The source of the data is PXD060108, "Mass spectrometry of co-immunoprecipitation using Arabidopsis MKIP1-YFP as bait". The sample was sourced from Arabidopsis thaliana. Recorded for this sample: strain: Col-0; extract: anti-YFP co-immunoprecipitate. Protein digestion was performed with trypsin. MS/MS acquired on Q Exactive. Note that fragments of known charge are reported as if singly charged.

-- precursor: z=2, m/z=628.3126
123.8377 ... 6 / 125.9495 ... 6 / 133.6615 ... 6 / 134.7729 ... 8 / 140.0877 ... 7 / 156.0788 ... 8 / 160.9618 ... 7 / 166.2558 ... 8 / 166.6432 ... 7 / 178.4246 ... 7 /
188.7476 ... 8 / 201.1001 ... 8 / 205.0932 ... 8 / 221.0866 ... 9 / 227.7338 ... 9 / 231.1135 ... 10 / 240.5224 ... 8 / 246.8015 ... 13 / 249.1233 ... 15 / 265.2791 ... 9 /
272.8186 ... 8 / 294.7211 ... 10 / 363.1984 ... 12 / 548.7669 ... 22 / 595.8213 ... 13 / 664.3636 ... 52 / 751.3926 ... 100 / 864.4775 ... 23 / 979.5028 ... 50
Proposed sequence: EFDLSSTISTR
Probability: 0.99
Chemical formula: C53H86N14O21; Theoretical neutral mass: 1254.6092 Da; Intensity explained: 55%; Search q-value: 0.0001
Assignments:
751.3926: y7
664.3636: y6
979.5028: y9
864.4775: y8
249.1233: a2
363.1984: y3